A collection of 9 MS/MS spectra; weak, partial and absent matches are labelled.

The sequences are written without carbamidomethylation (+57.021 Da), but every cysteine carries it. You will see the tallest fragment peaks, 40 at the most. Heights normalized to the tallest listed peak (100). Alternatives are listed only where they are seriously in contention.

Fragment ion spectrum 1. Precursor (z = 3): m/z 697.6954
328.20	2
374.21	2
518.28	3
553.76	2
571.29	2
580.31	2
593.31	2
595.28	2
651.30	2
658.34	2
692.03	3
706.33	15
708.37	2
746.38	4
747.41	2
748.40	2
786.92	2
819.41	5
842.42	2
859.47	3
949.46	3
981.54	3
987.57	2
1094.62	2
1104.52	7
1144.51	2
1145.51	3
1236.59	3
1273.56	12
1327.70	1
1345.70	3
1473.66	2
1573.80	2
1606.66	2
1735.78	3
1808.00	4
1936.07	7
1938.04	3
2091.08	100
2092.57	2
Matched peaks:
m/z 518.28: b(5)
m/z 651.30: y(5)
m/z 692.03: precursor-NH3^3
m/z 746.38: b(7)
m/z 859.47: b(8)
m/z 987.57: b(9)
m/z 1104.52: y(9)
m/z 1327.70: b(12)
m/z 1345.70: y(11)
m/z 1573.80: y(13)
m/z 2091.08: precursor
Peptide candidates:
1. [Gln->pyro-Glu]-QGIVHLDLKPENIMCVNK (0.90)
Theoretical neutral mass: 2090.0653 Da | Share of listed intensity explained: 58% | Organism: Homo sapiens

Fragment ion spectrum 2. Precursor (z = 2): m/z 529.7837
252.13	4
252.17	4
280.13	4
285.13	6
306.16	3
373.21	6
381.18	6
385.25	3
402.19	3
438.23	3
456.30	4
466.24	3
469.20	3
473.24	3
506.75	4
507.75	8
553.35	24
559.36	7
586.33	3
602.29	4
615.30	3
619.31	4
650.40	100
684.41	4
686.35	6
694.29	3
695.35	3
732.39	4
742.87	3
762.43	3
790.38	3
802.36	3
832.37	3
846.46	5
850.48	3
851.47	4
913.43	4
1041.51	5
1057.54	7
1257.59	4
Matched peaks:
m/z 252.13: a(3)
m/z 280.13: b(3)
m/z 385.25: y(3)
m/z 456.30: y(4)
m/z 553.35: y(5)
m/z 650.40: y(6)
m/z 850.48: y(8)
Peptide candidates:
1. [Gln->pyro-Glu]-QPAEPPAPLR (0.99)
Theoretical neutral mass: 1057.5556 Da | Share of listed intensity explained: 51% | Organism: Homo sapiens

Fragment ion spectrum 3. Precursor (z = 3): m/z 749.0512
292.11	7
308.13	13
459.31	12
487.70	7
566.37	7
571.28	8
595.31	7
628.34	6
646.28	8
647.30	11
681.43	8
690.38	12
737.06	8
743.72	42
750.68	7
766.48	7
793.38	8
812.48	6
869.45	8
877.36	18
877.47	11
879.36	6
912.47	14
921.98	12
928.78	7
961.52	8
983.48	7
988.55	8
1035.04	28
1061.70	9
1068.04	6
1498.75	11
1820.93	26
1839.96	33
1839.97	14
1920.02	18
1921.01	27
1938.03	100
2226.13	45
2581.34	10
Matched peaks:
m/z 308.13: y(3)
m/z 487.70: b(8)^2
m/z 646.28: b(5)
m/z 877.36: b(7)
m/z 988.55: y(10)
m/z 1035.04: b(19)^2
m/z 1820.93: b(17)-H2O
m/z 1920.02: b(18)-H2O
m/z 1921.01: b(18)-NH3
m/z 1938.03: b(18)
Peptide candidates:
1. ECEKVCAPVLAKPGVISVMGT (0.90)
Theoretical neutral mass: 2244.1316 Da | Share of listed intensity explained: 41% | Organism: Homo sapiens

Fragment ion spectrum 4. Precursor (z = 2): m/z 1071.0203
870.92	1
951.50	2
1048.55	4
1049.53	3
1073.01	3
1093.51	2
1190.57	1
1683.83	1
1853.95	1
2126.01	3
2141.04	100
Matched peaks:
m/z 870.92: y(19)^2
m/z 951.50: y(9)
m/z 1048.55: y(10)
m/z 1093.51: b(13)
m/z 1190.57: b(14)
m/z 1683.83: y(18)
m/z 1853.95: y(20)
m/z 2141.04: precursor
Peptide candidates:
1. GTELGGAAGQGGHPPGYTSLASR (0.60)

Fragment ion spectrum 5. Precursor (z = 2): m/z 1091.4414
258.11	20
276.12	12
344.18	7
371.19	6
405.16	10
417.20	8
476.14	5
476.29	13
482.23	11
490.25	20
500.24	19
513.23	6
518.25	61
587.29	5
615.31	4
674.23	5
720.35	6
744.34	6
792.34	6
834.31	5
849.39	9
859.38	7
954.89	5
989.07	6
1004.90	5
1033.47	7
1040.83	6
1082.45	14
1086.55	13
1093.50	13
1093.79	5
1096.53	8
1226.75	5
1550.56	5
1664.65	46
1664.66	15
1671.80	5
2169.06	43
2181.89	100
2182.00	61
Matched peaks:
m/z 258.11: b(3)-H2O
m/z 276.12: b(3)
m/z 371.19: b(4)-H2O
m/z 476.29: y(4)
m/z 490.25: a(5)
m/z 500.24: b(5)-H2O
m/z 518.25: b(5)
m/z 615.31: b(6)
m/z 720.35: y(6)
m/z 744.34: b(7)
m/z 849.39: y(7)
m/z 859.38: b(8)
m/z 1082.45: precursor-H2O^2
m/z 1550.56: y(13)-NH3
m/z 1664.65: y(14)
m/z 2181.89: precursor
Peptide candidates:
1. SSTLEPEDDDEDEEDTVTR (0.90)
Theoretical neutral mass: 2180.8717 Da | Share of listed intensity explained: 57% | Organism: Homo sapiens

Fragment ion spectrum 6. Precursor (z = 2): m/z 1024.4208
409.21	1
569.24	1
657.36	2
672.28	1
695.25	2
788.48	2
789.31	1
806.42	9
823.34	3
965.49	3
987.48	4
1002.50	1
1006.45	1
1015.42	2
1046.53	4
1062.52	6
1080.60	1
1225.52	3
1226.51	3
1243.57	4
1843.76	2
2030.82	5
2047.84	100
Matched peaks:
m/z 409.21: y(3)
m/z 569.24: y(4)
m/z 695.25: b(6)
m/z 823.34: b(7)
m/z 1015.42: precursor-H2O^2
m/z 1225.52: y(10)
m/z 1843.76: y(15)
m/z 2047.84: precursor
Peptide candidates:
1. GFNCESKPEAEETCFDK (0.90)
Theoretical neutral mass: 2046.8299 Da | Share of listed intensity explained: 70% | Organism: Homo sapiens

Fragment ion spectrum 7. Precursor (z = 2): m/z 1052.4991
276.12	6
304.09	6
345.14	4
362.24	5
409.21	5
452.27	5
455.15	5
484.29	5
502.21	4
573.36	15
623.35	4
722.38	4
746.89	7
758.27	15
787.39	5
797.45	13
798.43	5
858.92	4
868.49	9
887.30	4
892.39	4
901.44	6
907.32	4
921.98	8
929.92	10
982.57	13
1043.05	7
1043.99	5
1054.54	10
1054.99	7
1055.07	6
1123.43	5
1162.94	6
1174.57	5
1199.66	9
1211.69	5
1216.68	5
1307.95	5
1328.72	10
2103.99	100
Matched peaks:
m/z 304.09: b(3)
m/z 573.36: y(5)
m/z 758.27: b(7)-H2O
m/z 797.45: y(7)
m/z 868.49: y(8)
m/z 887.30: b(8)-H2O
m/z 1043.99: precursor-NH3^2
m/z 1123.43: b(10)
m/z 1199.66: y(11)
m/z 1328.72: y(12)
m/z 2103.99: precursor
Peptide candidates:
1. DGMLDDEEFALASHLIEAK (0.90)
Theoretical neutral mass: 2102.9830 Da | Share of listed intensity explained: 53% | Organism: Homo sapiens

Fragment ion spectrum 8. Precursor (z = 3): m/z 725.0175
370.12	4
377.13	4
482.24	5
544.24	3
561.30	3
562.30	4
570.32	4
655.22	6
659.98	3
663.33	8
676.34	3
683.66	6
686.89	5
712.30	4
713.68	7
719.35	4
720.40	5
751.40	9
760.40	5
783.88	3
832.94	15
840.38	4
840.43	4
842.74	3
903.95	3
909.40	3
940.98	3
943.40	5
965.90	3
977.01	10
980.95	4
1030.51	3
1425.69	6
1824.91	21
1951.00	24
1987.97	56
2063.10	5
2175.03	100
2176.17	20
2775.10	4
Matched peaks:
m/z 561.30: y(5)
m/z 655.22: b(5)-NH3
m/z 663.33: y(16)^3
m/z 686.89: y(12)^2
m/z 719.35: precursor-NH3^3
m/z 751.40: y(13)^2
m/z 832.94: y(14)^2
m/z 903.95: y(15)-H2O^2
m/z 1824.91: y(15)
m/z 1987.97: y(16)
Peptide candidates:
1. GQYCYELDEKAVRPGYPK (0.90)
Theoretical neutral mass: 2172.0310 Da | Share of listed intensity explained: 33% | Organism: Homo sapiens

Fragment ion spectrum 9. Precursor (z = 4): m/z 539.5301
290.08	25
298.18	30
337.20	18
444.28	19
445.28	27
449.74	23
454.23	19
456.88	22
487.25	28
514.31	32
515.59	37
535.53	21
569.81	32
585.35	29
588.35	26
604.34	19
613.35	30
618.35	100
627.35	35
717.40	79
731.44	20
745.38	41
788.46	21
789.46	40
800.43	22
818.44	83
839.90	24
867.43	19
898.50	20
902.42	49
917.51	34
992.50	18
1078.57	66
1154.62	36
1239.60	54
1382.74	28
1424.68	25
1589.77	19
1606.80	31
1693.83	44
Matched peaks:
m/z 618.35: y(5)
m/z 731.44: y(6)
m/z 917.51: y(8)
m/z 1424.68: b(14)
Peptide candidates:
1. TQGFLALFSGDTGEIKSEVR (0.60)

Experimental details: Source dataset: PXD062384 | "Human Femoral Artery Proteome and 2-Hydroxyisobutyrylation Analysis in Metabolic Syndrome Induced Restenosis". The sample comes from Homo sapiens. Digested with trypsin. Instrument = timsTOF Pro. Where isotope peaks gave a fragment's charge, it was converted to its singly charged m/z.